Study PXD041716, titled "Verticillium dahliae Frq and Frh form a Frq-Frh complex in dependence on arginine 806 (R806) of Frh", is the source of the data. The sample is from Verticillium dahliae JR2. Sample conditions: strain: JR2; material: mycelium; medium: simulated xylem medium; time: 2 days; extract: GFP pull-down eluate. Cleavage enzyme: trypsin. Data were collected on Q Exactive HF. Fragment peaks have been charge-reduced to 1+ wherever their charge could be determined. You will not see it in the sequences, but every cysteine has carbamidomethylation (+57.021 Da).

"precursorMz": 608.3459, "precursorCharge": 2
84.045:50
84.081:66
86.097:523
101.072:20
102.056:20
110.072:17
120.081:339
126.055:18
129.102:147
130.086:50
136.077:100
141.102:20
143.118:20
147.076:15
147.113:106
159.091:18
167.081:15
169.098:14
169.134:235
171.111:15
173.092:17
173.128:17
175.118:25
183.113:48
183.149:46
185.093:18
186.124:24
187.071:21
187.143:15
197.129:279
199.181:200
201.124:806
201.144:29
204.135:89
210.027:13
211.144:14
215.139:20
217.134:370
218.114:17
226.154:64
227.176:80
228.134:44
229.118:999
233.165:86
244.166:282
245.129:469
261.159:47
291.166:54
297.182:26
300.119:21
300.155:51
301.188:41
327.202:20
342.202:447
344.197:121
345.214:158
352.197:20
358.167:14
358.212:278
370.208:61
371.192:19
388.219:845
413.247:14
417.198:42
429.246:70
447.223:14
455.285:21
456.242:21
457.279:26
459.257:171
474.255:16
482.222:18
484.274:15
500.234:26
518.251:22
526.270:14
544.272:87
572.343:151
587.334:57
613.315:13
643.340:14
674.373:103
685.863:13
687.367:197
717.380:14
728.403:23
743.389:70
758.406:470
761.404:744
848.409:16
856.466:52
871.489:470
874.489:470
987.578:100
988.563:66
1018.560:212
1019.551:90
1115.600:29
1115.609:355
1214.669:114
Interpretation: DLLISSIETPK
Certainty: confident, 99%
Alternative assignments: none
Precursor error: +1.2 ppm | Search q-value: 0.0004 | Residues the ladder does not order: D1-L2, S6-I7
Peak identities: [(84.045, "imm(E-H2O)"), (84.081, "imm(K-NH3)"), (86.097, "imm(L/I)"), (102.056, "imm(E)"), (129.102, "y1-H2O"), (130.086, "y1-NH3"), (147.113, "y1"), (199.181, "internal LL-CO"), (201.124, "a2"), (226.154, "y2-H2O"), (227.176, "internal LL"), (229.118, "b2"), (244.166, "y2"), (327.202, "y3-H2O"), (342.202, "b3"), (345.214, "y3"), (417.198, "internal SSIE"), (455.285, "b4"), (456.242, "y4-H2O"), (474.255, "y4"), (674.373, "y6"), (743.389, "y7-H2O"), (761.404, "y7"), (874.489, "y8"), (987.578, "y9")]